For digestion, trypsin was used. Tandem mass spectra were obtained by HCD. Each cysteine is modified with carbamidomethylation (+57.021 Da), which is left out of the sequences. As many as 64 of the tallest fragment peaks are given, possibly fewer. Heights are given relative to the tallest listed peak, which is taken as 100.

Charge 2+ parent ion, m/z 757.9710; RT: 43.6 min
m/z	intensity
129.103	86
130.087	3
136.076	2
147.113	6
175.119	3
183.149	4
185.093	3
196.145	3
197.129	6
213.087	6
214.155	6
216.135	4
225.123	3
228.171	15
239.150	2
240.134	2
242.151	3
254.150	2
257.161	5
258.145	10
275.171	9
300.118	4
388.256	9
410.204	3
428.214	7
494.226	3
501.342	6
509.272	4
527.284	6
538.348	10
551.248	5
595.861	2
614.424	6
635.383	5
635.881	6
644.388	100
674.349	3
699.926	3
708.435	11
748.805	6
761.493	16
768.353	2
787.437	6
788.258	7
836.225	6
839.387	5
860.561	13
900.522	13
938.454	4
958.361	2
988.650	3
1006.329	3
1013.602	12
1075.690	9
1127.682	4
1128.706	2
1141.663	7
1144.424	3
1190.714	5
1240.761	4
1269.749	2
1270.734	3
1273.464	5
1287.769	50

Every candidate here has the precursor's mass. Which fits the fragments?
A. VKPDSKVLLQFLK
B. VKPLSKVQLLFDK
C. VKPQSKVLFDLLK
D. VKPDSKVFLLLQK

VKPDSKVFLLLQK, labeled D. Matched ions (b and y): 13 for A, 8 for B, 8 for C and 19 for D.

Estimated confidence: 99%
What each peak is:
129.103  y1-H2O
130.087  y1-NH3
147.113  y1
185.093  internal PD-CO
213.087  internal PD
214.155  internal LQ-CO
216.135  internal SK
228.171  b2
242.151  internal LQ
257.161  y2-H2O
258.145  y2-NH3
275.171  y2
300.118  internal PDS
388.256  y3
428.214  internal KPDS
501.342  y4
509.272  b5-H2O
527.284  b5
538.348  y9++
595.861  y10++
614.424  y5
635.383  y11-H2O++
635.881  y11-NH3++
644.388  y11++
674.349  internal PDSKVF
699.926  y12-NH3++
708.435  y12++
761.493  y6
860.561  y7
988.650  y8
1075.690  y9
1127.682  b10
1190.714  y10
1240.761  b11
1269.749  y11-H2O
1270.734  y11-NH3
1287.769  y11